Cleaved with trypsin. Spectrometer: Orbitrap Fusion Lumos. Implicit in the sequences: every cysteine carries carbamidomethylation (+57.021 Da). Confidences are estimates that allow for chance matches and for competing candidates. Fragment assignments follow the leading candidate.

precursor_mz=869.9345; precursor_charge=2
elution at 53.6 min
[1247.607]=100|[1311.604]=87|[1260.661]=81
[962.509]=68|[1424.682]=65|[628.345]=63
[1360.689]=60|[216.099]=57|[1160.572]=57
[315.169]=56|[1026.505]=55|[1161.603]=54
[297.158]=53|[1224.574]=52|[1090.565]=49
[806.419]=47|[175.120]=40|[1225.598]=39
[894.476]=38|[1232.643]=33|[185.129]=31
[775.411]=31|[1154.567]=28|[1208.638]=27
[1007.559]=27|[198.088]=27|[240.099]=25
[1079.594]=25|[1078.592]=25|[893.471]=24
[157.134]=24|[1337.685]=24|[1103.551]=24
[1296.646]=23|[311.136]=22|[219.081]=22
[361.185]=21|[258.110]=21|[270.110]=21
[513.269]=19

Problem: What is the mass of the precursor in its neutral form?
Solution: Result 1737.854 Da; calc: (m/z − 1.00728) × 2.

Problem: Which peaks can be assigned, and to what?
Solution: 175.12 [y1], 361.19 [y3], 628.35 [y6], 775.41 [y7], 1224.57 [y12], 1311.60 [y13], 1424.68 [y14], 216.10 [b2], 315.17 [b3], 1103.55 [y11-CH4SO], 1160.57 [y12-CH4SO], 1247.61 [y13-CH4SO], 1360.69 [y14-CH4SO], 198.09 [b2-H2O], 297.16 [b3-H2O]

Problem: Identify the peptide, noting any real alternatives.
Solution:
  NTVLSGGSTM[+15.9949]FPGIADR (confidence 0.99)

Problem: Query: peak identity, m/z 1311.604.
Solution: Ion: y13. m/z: 1311.604. Corresponds to the last 13 residues (SGGSTMFPGIADR), charge 1+.